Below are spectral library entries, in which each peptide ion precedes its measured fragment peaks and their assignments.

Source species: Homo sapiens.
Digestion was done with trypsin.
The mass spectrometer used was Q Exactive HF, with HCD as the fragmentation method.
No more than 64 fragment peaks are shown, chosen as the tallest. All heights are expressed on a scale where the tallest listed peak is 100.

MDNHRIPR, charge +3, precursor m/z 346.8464
72.082 2
74.061 11
84.082 10
86.097 8 imm(L/I)
88.041 3 imm(D)
101.072 2
102.092 12
104.054 49 imm(M)
105.067 20
110.072 5 imm(H)
112.087 4 imm(R-NH3)
113.072 2
115.088 2
120.081 5
123.118 2
126.056 2
129.103 7
136.076 6
140.108 4
147.114 3
158.093 2 y(1)-NH3
164.035 2
173.129 2
174.059 3
175.119 18 y(1)
181.061 8
199.072 4
201.070 3
206.103 6
216.099 10
219.080 2 a(2)
238.634 5
246.134 14
249.160 2
255.146 3 y(2)-NH3
271.183 3 y(4)++
272.173 9 y(2)
304.833 2
310.508 5
324.843 2
330.846 2
331.201 5 y(5)-NH3++
335.497 3
339.712 13 y(5)++
341.171 4 prec-NH3+++
371.194 2
379.211 5
385.257 5 y(3)
388.220 11 y(6)-NH3++
396.734 45 y(6)++
424.232 2
428.217 3
432.255 4
436.731 4
437.222 5
445.248 4
445.735 16 y(7)-NH3++
454.247 100 y(7)++
459.240 12
476.263 42
523.238 2 internal DNHR
524.333 3 y(4)-NH3
559.335 3
587.294 2
Confidence: 0.99

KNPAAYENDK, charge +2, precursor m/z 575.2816
84.082 56 imm(K-NH3)
100.820 2
101.108 6 a(1)
129.103 100 y(1)-H2O
130.086 3 y(1)-NH3
139.087 2
140.108 8
141.101 2 internal PA-CO
147.113 8 y(1)
159.092 3
169.096 4 internal PA
175.119 10
184.108 4 internal NP-CO
191.082 2
198.124 6
208.109 9
209.093 15
212.102 3 internal NP
225.134 3 b(2)-H2O
226.119 21 b(2)-NH3
240.136 6 internal PAA
243.146 17 b(2)
245.169 2
256.165 4
258.146 2
259.145 2
262.140 4 y(2)
270.216 3
271.222 4
276.157 3
283.140 3 internal NPA
299.214 2
314.092 2
333.191 4
349.171 2
354.175 2 internal NPAA
376.183 9 y(3)
403.197 3 internal PAAY
418.781 2
419.241 3
428.256 3
454.213 15 y(8)++
487.216 2 y(4)-H2O
494.204 4
499.296 2
500.302 14
505.226 8 y(4)
532.243 5 internal PAAYE
557.311 9
566.769 5 prec-NH3++
567.264 3
646.284 3 internal PAAYEN
668.290 14 y(5)
739.327 18 y(6)
761.304 7
810.366 11 y(7)
811.359 3
889.402 3 y(8)-H2O
890.397 4 y(8)-NH3
907.418 83 y(8)
1003.440 2
1004.441 2 y(9)-NH3
1021.462 12 y(9)
1032.416 3
Confidence: 0.99

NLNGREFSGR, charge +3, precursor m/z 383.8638
84.082 11
86.097 35 imm(L/I)
87.056 15 a(1)
88.040 37
100.076 4
103.124 7
104.053 3
110.072 10
112.088 8 imm(R-NH3)
116.072 5
120.081 20 imm(F)
129.103 4
140.107 17
141.102 6
155.119 8
156.077 6
158.093 8 y(1)-NH3
175.120 18 y(1)
183.113 15
200.140 43 a(2)
201.124 5
211.108 8 b(2)-NH3
217.018 4
226.119 8
228.136 3 b(2)
232.141 11 y(2)
243.149 5
266.151 3
272.683 4
277.176 10
282.182 5
286.153 5 internal RE
303.231 7
319.173 23 y(3)
328.170 3
343.172 4 internal GRE
349.178 12
361.721 3
365.203 4
366.186 7
366.840 6
367.182 5
369.226 3
372.515 11
375.221 6
400.233 7
404.708 31 y(7)++
436.241 6
444.208 4
444.705 6
452.721 4 y(8)-H2O++
453.214 21 y(8)-NH3++
453.724 8
456.294 14
461.729 100 y(8)++
466.242 9 y(4)
466.722 4
467.221 7
518.271 27 y(9)++
523.263 68
553.343 13
595.278 8
608.281 7
655.391 5
Confidence: 0.99